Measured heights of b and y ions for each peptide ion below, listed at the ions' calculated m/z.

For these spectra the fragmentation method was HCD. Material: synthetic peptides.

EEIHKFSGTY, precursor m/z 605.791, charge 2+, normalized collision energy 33
[182.081,100] y1; [259.092,75] b2; [283.129,46] y2; [340.150,5] y3; [420.206,46] y7 2+;
[476.748,27] y8 2+; [509.235,24] b4; [515.254,16] b9 2+; [541.269,4] y9 2+; [574.251,6] y5;
[637.330,20] b5; [702.346,59] y6; [784.399,14] b6; [839.405,63] y7; [871.431,8] b7;
[928.452,13] b8; [952.489,15] y8; [1029.500,8] b9

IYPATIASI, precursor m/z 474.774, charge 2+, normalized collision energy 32
[132.102,92] y1; [219.134,100] y2; [277.155,25] b2; [546.292,7] b5; [659.376,8] b6;
[672.393,13] y7

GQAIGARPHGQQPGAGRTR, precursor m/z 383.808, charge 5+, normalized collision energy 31
[175.119,6] y1; [186.087,10] b2; [238.805,3] y7 3+; [257.124,2] b3; [280.667,1] y5 2+;
[309.178,7] y6 2+; [357.704,33] y7 2+; [388.871,2] y11 3+; [421.222,2] y12 3+; [421.733,3] y8 2+;
[444.744,2] b9 2+; [473.254,2] b10 2+; [473.255,2] y13 3+; [496.935,4] y14 3+; [514.273,11] y10 2+;
[515.942,100] y15 3+; [553.636,9] y16 3+; [582.803,1] y11 2+; [601.313,2] b12 2+; [617.348,3] y6;
[631.329,10] y12 2+; [654.368,1] b7; [714.401,7] y7

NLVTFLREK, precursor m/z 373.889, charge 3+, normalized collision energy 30
[147.113,31] y1; [228.134,10] b2; [273.174,14] y4 2+; [346.708,61] y5 2+; [397.232,100] y6 2+;
[432.257,17] y3; [446.766,19] y7 2+; [545.341,98] y4; [692.409,69] y5; [793.457,75] y6